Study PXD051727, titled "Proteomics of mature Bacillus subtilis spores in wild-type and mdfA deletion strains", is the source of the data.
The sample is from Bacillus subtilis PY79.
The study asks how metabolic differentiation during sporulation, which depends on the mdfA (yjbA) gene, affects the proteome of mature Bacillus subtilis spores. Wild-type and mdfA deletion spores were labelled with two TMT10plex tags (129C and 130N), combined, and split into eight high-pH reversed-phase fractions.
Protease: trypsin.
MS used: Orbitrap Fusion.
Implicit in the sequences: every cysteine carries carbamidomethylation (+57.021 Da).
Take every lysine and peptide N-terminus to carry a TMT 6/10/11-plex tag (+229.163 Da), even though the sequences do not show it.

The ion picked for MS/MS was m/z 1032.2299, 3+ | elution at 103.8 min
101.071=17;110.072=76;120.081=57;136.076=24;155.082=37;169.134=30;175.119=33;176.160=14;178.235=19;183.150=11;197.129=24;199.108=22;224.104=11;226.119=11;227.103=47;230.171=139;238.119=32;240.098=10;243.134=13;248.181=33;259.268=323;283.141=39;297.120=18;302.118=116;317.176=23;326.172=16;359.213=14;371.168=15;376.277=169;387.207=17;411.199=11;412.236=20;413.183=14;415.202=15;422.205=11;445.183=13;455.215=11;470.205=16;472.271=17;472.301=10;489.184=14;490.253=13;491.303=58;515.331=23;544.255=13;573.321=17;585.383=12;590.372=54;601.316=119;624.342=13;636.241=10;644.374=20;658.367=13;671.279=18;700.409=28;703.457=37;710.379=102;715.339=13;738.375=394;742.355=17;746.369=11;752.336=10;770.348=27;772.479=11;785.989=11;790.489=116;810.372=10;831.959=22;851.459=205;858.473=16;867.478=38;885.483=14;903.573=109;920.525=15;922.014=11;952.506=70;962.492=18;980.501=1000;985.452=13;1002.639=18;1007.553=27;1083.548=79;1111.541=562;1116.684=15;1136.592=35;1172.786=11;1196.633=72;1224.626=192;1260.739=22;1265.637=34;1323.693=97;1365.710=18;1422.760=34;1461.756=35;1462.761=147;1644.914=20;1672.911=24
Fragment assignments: 376.277 y(1), 491.303 y(2), 590.372 y(3), 703.457 y(4), 790.489 y(5), 903.573 y(6), 1002.639 y(7), 1116.684 y(8), 1260.739 y(10), 1672.911 y(13), 472.271 b(3), 601.316 b(4), 738.375 b(5), 851.459 b(6), 980.501 b(7), 1111.541 b(8), 1224.626 b(9), 1323.693 b(10), 1422.760 b(11), 772.479 y(5)-H2O, 962.492 b(7)-H2O, 573.321 a(4), 710.379 a(5), 952.506 a(7), 1083.548 a(8), 1196.633 a(9), 169.134 internal-VP-CO, 197.129 internal-VP, 199.108 internal-PE-CO, 227.103 internal-PE, 243.134 internal-LE, 326.172 internal-VPE, 413.183 internal-PEW, 445.183 internal-WGSN, 470.205 internal-PEWG, 671.279 internal-PEWGSN, 110.072 H immonium, 230.171 whole tag
Putative peptide: AGNEHLEMIVVPEWGSNVISLVDK (very strong, 99%)
Chemical formula: C133[13C]8H226N32[15N]2O41S
Precursor error: +3.4 ppm
Explained intensity: 71%
Cleavages seen: 18 of 23
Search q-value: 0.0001
Source protein: Aldose 1-epimerase (galM, P39840)
Position in protein: 18-41
Neutral mass: 3093.668 Da
Residues whose order the peaks leave open: A1-N3, P12-W14, G15-S16